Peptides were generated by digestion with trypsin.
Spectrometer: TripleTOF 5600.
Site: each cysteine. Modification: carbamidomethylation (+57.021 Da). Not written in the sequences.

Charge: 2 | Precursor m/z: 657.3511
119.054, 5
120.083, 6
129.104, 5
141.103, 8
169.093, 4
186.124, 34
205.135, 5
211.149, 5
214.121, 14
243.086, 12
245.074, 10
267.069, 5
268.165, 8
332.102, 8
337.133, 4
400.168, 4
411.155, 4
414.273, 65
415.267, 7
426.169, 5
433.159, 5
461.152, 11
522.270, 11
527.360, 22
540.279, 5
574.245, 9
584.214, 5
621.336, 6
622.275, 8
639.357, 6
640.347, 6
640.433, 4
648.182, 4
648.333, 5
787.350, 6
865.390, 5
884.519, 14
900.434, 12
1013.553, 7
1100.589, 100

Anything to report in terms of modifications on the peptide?
Nope.

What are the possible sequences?
- NVSEDEILPLGK, 0.99

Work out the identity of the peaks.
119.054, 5 ?
120.083, 6 ?
129.104, 5 y1-H2O
141.103, 8 ?
169.093, 4 ?
186.124, 34 a2
205.135, 5 ?
211.149, 5 ?
214.121, 14 b2
243.086, 12 ?
245.074, 10 ?
267.069, 5 ?
268.165, 8 int PLG
332.102, 8 ?
337.133, 4 ?
400.168, 4 ?
411.155, 4 ?
414.273, 65 y4
415.267, 7 ?
426.169, 5 ?
433.159, 5 ?
461.152, 11 int SEDE
522.270, 11 ?
527.360, 22 y5
540.279, 5 ?
574.245, 9 ?
584.214, 5 ?
621.336, 6 ?
622.275, 8 ?
639.357, 6 ?
640.347, 6 ?
640.433, 4 y6
648.182, 4 ?
648.333, 5 ?
787.350, 6 b7
865.390, 5 ?
884.519, 14 y8
900.434, 12 b8
1013.553, 7 y9
1100.589, 100 y10

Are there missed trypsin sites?
No, none.

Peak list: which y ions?
y4, y5, y6, y8, y9 and y10.

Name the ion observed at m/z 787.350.
m/z 787.350 corresponds to b7, i.e. the first 7 residues (NVSEDEI), charge 1+.

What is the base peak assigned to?
The peak at m/z 1100.589 is the ion y10, which here means the last 10 residues (SEDEILPLGK), charge 1+.